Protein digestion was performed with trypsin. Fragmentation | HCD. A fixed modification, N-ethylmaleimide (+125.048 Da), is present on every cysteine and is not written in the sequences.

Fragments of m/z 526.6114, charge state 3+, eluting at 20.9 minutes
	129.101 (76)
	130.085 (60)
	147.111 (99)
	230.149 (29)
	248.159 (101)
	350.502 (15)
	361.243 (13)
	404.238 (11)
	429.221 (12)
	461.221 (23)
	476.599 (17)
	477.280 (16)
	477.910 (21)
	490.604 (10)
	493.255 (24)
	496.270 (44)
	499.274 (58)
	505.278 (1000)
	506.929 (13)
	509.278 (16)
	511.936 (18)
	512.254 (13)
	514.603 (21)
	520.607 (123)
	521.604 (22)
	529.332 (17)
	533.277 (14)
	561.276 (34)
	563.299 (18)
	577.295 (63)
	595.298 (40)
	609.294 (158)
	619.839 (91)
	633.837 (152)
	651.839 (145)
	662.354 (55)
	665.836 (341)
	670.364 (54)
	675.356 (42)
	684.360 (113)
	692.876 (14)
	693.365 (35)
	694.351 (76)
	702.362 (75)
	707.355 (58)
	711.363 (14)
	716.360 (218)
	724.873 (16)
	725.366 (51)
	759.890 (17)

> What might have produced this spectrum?
RQFEM(ox)GRQPALTK
Confidence: high, 99%
Next best: none in contention

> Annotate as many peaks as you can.
precursor-CH4SO+++: 505.278
b11++: 665.836
b12++: 716.360
b10++: 609.294
precursor-H2O+++: 520.607
y2: 248.159
y1: 147.111
y1-H2O: 129.101
y12-H2O++: 702.362
y1-NH3: 130.085
b12-H2O++: 707.355
b4: 561.276
y2-H2O: 230.149
b7++: 461.221
y5: 529.332
y9++: 509.278
y9-CH4SO++: 477.280
y12++: 711.363
y3: 361.243
a3: 404.238

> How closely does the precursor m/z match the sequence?
From the calculated m/z, 526.6121, an error of -1.3 ppm follows.

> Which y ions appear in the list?
y1, y2, y3, y5, y9 and y12.

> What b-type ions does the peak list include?
b4, b7, b10, b11 and b12.